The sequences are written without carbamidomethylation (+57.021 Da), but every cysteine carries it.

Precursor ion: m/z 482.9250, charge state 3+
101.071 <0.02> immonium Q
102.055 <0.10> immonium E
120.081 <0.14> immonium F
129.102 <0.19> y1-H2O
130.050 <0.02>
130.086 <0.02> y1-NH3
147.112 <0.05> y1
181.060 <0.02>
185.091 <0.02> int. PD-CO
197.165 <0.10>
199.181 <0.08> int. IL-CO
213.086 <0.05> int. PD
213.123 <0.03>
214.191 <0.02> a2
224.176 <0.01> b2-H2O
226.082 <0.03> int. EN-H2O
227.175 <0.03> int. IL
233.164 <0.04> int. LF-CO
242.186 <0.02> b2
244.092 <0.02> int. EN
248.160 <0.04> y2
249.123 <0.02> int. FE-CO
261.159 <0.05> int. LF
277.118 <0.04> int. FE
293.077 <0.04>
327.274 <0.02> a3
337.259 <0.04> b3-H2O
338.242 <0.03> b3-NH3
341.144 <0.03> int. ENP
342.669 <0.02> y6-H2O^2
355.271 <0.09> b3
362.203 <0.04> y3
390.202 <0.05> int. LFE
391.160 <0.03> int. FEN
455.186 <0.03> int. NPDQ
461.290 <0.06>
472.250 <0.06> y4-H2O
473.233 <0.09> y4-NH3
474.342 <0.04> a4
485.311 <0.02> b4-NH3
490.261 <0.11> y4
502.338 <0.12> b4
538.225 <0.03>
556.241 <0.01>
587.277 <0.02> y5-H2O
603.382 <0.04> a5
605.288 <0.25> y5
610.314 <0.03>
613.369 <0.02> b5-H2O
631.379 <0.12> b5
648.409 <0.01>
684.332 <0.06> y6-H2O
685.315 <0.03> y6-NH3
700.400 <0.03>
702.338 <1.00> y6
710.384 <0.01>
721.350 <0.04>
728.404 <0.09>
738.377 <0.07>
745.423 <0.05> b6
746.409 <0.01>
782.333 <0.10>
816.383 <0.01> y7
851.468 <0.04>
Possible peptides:
  KILFENPDQNTK (prob. 99%)
Mods: none
Molecular formula: C64H103N17O21
Monoisotopic mass: 1445.7514 Da
Precursor mass error: +1.2 ppm
Explained intensity: 82%
Taxon: Sordaria macrospora
Measured neutral mass: 1445.753 Da

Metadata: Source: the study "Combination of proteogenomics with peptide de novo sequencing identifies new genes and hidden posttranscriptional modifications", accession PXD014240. The sample was sourced from Sordaria macrospora. Experimental condition: strain: R19027 (wild type); genotype: wild type; genome: PRJNA391581; material: mycelium; time: 7 days; medium: BMM liquid medium; method: trypsin digestion, pH 8. Digestion: trypsin.